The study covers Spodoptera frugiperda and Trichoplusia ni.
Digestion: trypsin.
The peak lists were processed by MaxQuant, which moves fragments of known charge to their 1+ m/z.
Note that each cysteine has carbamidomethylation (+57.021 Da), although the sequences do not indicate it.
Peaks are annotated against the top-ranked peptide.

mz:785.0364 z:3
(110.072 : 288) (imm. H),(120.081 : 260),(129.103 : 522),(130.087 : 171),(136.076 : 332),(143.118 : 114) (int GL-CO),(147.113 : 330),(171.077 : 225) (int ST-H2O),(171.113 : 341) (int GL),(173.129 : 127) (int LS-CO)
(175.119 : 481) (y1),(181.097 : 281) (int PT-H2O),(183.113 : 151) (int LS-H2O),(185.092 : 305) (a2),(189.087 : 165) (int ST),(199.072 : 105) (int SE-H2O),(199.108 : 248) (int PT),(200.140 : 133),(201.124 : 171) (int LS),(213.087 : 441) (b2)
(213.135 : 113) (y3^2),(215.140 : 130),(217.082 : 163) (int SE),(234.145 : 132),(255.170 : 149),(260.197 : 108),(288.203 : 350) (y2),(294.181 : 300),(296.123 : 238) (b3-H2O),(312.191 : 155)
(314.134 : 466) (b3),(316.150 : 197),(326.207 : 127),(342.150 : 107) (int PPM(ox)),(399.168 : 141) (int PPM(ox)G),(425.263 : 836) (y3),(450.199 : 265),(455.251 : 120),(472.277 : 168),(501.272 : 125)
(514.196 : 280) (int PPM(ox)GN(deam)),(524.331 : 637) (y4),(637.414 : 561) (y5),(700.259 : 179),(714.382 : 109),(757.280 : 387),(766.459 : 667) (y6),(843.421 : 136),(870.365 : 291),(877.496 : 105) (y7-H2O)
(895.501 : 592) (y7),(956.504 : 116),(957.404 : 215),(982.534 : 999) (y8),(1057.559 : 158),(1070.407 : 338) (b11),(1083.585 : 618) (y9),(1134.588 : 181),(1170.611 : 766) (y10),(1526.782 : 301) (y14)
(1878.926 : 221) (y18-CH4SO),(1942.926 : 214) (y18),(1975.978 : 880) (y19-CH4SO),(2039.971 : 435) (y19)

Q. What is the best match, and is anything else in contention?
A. DPTPPM(ox)GN(deam)GEGLSTSEELVHLR
Assignment confidence: highly likely

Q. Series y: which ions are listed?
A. y1, y2, y3, y4, y5, y6, y7, y8, y9, y10, y14, y18 and y19.